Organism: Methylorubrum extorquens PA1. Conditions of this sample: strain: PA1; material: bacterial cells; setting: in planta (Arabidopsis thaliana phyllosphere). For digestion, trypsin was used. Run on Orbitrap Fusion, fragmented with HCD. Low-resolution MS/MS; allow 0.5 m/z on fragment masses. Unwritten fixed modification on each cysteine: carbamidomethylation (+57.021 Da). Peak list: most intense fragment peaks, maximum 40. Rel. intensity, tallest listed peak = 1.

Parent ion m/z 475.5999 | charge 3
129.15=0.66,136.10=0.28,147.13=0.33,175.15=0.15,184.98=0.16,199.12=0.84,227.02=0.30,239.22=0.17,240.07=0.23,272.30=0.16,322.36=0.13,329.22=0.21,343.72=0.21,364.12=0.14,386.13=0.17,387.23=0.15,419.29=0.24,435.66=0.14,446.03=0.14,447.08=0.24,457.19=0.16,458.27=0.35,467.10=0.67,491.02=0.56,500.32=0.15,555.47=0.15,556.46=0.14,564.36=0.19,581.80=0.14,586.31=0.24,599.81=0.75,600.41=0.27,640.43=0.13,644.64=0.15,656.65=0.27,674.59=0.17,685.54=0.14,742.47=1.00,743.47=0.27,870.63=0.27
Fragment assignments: 742.47 y7; 199.12 a2; 599.81 y11 2+; 491.02 y9-H2O 2+; 743.47 y7 13C; 870.63 y8; 656.65 y12 2+; 586.31 y5; 564.36 y10 2+; 386.13 y3; 272.30 y2; 457.19 y4; 555.47 b5 or y10-H2O 2+; 175.15 y1; 685.54 y6; 435.66 y8 2+
Top hit: LLAEQKGVEANPR (99%)
Modifications: none | Monoisotopic mass: 1423.7783 Da | Mass error: -0.3 ppm | Share of listed intensity explained: 49% | Protein: Mandelate racemase/muconate lactonizing enzyme family protein (KEC54_02230, A0AAX3WGL4) | Species: Methylorubrum extorquens | Stretches of unproven order: E4-Q5